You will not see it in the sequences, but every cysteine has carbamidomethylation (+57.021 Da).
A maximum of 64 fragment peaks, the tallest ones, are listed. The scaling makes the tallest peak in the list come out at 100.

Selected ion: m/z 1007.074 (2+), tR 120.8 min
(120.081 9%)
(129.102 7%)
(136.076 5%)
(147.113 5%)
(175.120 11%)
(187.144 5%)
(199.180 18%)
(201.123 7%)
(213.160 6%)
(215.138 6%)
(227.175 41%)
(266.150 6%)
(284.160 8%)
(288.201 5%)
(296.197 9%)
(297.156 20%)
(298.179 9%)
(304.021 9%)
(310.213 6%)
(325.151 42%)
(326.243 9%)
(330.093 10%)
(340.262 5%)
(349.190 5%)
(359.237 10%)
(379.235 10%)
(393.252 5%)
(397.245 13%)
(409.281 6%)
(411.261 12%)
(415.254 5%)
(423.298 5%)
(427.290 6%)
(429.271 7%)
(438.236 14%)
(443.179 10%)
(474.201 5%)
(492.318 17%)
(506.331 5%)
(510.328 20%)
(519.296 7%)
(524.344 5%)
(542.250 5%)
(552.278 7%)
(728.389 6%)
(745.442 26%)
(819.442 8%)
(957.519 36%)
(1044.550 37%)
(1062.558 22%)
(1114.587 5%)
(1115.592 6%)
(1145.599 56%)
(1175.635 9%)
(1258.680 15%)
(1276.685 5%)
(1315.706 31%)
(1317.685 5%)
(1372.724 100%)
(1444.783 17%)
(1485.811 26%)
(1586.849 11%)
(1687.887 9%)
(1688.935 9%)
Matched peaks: 175.120 y1, 288.201 y2, 359.237 y3, 745.442 y6, 957.519 y8, 1044.550 y9, 1145.599 y10, 1258.680 y11, 1315.706 y12, 1372.724 y13, 1485.811 y14, 1586.849 y15, 1687.887 y16, 227.175 b2, 326.243 b3, 427.290 b4, 409.281 b4-18, 510.328 b5-18, 199.180 a2, 187.144 int(TI-28), 201.123 int(VT), 213.160 int(LV), 215.138 int(TI), 415.254 int(LVTT)
Call: ILVTTIGGLTSPDCLLALR
Match confidence: 0.99
Modified residues: only the fixed ones
Monoisotopic mass: 2012.1340 Da
Matched intensity: 58%
Protein: ATP-grasp domain protein (HCBAA847_0812, A0AAI8MM48)
Residues: 6-24
Species: Helicobacter cinaedi
Stretches of unproven order: P12-D13, C14-L16

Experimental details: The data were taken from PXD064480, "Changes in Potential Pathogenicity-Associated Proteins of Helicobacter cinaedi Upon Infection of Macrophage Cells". organism=Helicobacter cinaedi CCUG 18818 = ATCC BAA-847. For digestion, trypsin was used. What were the spectra measured on? Q Exactive HF.